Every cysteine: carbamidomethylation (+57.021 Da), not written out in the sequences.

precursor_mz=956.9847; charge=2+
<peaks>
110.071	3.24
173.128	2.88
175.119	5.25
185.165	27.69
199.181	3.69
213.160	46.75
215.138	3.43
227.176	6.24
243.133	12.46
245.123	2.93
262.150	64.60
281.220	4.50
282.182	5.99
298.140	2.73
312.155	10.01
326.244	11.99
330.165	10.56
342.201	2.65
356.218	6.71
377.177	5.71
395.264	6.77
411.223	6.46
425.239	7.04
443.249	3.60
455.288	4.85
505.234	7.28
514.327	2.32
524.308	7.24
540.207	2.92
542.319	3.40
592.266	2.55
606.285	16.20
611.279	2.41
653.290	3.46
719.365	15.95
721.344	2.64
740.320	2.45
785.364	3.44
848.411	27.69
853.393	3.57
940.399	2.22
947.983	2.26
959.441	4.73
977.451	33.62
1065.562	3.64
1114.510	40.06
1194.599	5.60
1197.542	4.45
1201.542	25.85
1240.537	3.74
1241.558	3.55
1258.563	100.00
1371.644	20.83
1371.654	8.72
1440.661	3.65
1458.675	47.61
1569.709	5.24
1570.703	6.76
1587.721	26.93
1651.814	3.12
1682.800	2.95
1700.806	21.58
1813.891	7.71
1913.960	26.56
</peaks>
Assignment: VLLESIGSHEELTQDSR - 99%
Modifications: none
Calculated monoisotopic mass: 1911.9538 Da
Share of listed intensity explained: 85%
Bond coverage: 16 of 16
Assignments:
<peaks>
110.071	3.24 [imm. H]
173.128	2.88 [?]
175.119	5.25 [y1]
185.165	27.69 [a2]
199.181	3.69 [internal LL-CO]
213.160	46.75 [b2]
215.138	3.43 [internal LT]
227.176	6.24 [internal LL]
243.133	12.46 [internal LE]
245.123	2.93 [y2-NH3]
262.150	64.60 [y2]
281.220	4.50 [?]
282.182	5.99 [?]
298.140	2.73 [?]
312.155	10.01 [internal LES-H2O]
326.244	11.99 [b3]
330.165	10.56 [internal LES]
342.201	2.65 [?]
356.218	6.71 [internal LLE]
377.177	5.71 [y3]
395.264	6.77 [?]
411.223	6.46 [?]
425.239	7.04 [?]
443.249	3.60 [internal LLES]
455.288	4.85 [b4]
505.234	7.28 [y4]
514.327	2.32 [?]
524.308	7.24 [b5-H2O]
540.207	2.92 [?]
542.319	3.40 [b5]
592.266	2.55 [y10-H2O++]
606.285	16.20 [y5]
611.279	2.41 [?]
653.290	3.46 [?]
719.365	15.95 [y6]
721.344	2.64 [?]
740.320	2.45 [?]
785.364	3.44 [y14-H2O++]
848.411	27.69 [y7]
853.393	3.57 [?]
940.399	2.22 [?]
947.983	2.26 [precursor-H2O++]
959.441	4.73 [y8-H2O]
977.451	33.62 [y8]
1065.562	3.64 [b10]
1114.510	40.06 [y9]
1194.599	5.60 [b11]
1197.542	4.45 [?]
1201.542	25.85 [y10]
1240.537	3.74 [?]
1241.558	3.55 [?]
1258.563	100.00 [y11]
1371.644	20.83 [?]
1371.654	8.72 [y12]
1440.661	3.65 [y13-H2O]
1458.675	47.61 [y13]
1569.709	5.24 [y14-H2O]
1570.703	6.76 [y14-NH3]
1587.721	26.93 [y14]
1651.814	3.12 [b15]
1682.800	2.95 [y15-H2O]
1700.806	21.58 [y15]
1813.891	7.71 [y16]
1913.960	26.56 [?]
</peaks>

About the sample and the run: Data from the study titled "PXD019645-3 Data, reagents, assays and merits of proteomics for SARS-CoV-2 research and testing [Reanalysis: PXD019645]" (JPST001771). Experimental condition: material: cells. Enzyme: trypsin. The data come from Orbitrap Fusion Lumos.